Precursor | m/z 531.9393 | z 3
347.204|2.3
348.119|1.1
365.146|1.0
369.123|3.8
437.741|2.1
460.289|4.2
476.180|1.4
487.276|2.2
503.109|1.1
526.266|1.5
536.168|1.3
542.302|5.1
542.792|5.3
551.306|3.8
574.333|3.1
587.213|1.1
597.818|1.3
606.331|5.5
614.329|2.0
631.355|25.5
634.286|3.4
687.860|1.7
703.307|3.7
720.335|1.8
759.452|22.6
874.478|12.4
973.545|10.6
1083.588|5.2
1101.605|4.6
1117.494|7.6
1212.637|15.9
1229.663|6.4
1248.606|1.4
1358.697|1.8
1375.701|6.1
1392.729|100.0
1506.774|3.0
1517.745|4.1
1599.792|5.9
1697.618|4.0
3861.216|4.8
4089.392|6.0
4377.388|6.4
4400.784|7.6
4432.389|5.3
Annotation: {"y12": 1392.729, "y6": 631.355, "y7": 759.452, "y11-NH3": 1212.637, "y8": 874.478, "y9": 973.545, "b10-NH3": 1117.494, "y11": 1229.663, "y12-NH3": 1375.701, "y11-H2O^2+": 606.331, "y10-NH3^2+": 542.792, "y10-H2O": 1083.588, "y10-H2O^2+": 542.302, "y10": 1101.605, "y4": 460.289, "y10^2+": 551.306, "b6-NH3": 703.307, "y5": 574.333, "y13": 1506.774, "y3": 347.204, "y9^2+": 487.276, "y8^2+": 437.741, "y6-NH3": 614.329, "b6": 720.335, "y12-H2O^2+": 687.860, "precursor-NH3^3+": 526.266, "b4-NH3": 476.180, "b3-NH3": 348.119, "b3": 365.146}
Best candidate: SNYQQVDKGNLTAR
Certainty: very high, 99%
Molecular formula: C66H108N22O24
Explained intensity: 82%
Bonds covered: 11 of 13
Source protein: Small, acid-soluble spore protein alpha (sspA, Q183C2)
Protein positions: 33-46
Species: Clostridioides difficile
Precursor neutral mass: 1592.796 Da
Residues the ladder does not order: T12-R14

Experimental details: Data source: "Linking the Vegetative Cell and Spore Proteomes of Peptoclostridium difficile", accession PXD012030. Biological source: Clostridioides difficile 630. Conditions of this sample: strain: 630; method: 15N metabolic labelling; ZIC-HILIC fractionation; nanoLC FT-ICR MS/MS. Enzyme used for proteolysis: trypsin.